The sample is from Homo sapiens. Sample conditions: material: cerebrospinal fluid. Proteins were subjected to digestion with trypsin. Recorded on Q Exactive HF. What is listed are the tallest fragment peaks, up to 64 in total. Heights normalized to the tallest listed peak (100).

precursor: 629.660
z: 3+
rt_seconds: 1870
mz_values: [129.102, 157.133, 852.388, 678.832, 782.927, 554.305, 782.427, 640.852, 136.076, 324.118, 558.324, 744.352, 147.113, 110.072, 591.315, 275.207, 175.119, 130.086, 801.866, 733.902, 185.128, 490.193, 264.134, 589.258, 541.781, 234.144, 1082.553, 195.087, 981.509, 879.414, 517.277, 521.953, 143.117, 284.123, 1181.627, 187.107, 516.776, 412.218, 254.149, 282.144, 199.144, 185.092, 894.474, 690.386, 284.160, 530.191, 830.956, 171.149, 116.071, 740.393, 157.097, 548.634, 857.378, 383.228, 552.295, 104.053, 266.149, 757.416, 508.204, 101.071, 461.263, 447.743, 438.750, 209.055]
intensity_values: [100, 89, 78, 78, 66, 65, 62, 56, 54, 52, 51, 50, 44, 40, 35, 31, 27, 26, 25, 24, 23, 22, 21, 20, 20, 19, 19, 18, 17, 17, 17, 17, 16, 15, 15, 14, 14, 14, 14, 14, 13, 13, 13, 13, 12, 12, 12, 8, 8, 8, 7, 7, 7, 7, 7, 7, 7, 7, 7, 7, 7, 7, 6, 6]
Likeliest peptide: (pyro)-QDPPSVVVTSHQAPGEKK (high)
Modified residues: cyclisation to pyroglutamate on the N-terminus | Calculated monoisotopic mass: 1885.9534 Da | Explained intensity: 59% | Cleavages seen: 13 of 17 | Residues whose order the peaks leave open: Q1-D2, Q12-A13, P14-E16
Fragment annotation:
ion	m/z
imm(Q)	101.071
imm(H)	110.072
y(1)-H2O	129.102
y(1)-NH3	130.086
y(1)	147.113
b(2)-H2O	209.055
internal PPS-H2O	264.134
internal PSV-H2O	266.149
y(2)	275.207
internal PPS	282.144
internal PGE	284.123
internal PSV	284.160
b(3)	324.118
internal PSVV	383.228
internal PGEK	412.218
y(8)^2+	447.743
b(5)-H2O	490.193
b(5)	508.204
y(15)^3+	521.953
y(10)^2+	541.781
y(16)^3+	554.305
y(5)	558.324
b(6)-H2O	589.258
y(11)^2+	591.315
y(12)^2+	640.852
y(13)^2+	690.386
y(14)^2+	733.902
y(7)-NH3	740.393
y(7)	757.416
y(15)^2+	782.427
y(15)^2+ isotope	782.927
y(16)^2+	830.956
y(8)	894.474
y(9)	981.509
y(10)	1082.553
y(11)	1181.627